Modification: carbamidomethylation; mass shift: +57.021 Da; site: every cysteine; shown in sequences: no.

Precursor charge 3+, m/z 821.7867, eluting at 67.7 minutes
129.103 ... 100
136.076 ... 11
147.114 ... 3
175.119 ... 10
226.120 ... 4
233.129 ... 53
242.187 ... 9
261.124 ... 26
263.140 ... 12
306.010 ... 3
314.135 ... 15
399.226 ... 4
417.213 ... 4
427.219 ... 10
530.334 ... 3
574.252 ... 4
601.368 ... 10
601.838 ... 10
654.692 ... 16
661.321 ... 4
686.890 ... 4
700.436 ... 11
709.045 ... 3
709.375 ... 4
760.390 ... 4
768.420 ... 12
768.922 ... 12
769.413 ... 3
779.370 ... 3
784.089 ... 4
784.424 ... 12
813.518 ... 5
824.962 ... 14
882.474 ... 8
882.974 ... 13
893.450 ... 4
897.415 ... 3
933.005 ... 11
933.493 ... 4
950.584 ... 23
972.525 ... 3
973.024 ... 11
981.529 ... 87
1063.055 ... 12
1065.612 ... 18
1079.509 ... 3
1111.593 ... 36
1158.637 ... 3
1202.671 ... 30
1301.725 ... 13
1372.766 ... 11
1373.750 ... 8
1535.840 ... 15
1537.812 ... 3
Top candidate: LKPYPTDIYAVHDHLVALIER (prob. 99%)
Modified residues: none
Formula: C115H179N29O31
Calculated monoisotopic mass: 2462.3322 Da
Share of listed intensity explained: 73%
Backbone bonds with an ion: 17 of 20
Protein's organism: Brucella abortus
Measured neutral mass: 2462.338 Da
Fragment annotation:
m/z 175.119: y1
m/z 530.334: y4
m/z 601.368: y5
m/z 700.436: y6
m/z 813.518: y7
m/z 950.584: y8
m/z 1065.612: y9
m/z 1202.671: y10
m/z 601.838: y10^2
m/z 1301.725: y11
m/z 1372.766: y12
m/z 686.890: y12^2
m/z 1535.840: y13
m/z 768.420: y13^2
m/z 824.962: y14^2
m/z 933.005: y16^2
m/z 981.529: y17^2
m/z 1063.055: y18^2
m/z 709.045: y18^3
m/z 1111.593: y19^2
m/z 784.089: y20^3
m/z 242.187: b2
m/z 882.474: b15^2
m/z 972.525: y17-H2O^2
m/z 973.024: y17-NH3^2
m/z 233.129: internal PY-CO
m/z 261.124: internal PY
m/z 314.135: internal PTD
m/z 427.219: internal PTDI
m/z 574.252: internal PYPTD
m/z 661.321: internal PTDIYA
m/z 136.076: Imm-Y
m/z 709.375: y18^3 isotope
m/z 768.922: y13^2 isotope
m/z 882.974: b15^2 isotope

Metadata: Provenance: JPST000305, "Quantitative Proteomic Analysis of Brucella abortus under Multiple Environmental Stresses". Sample from Brucella abortus. The sample: strain: 104-M; material: cells. Proteins were cut into peptides with trypsin. Data were collected on Q Exactive.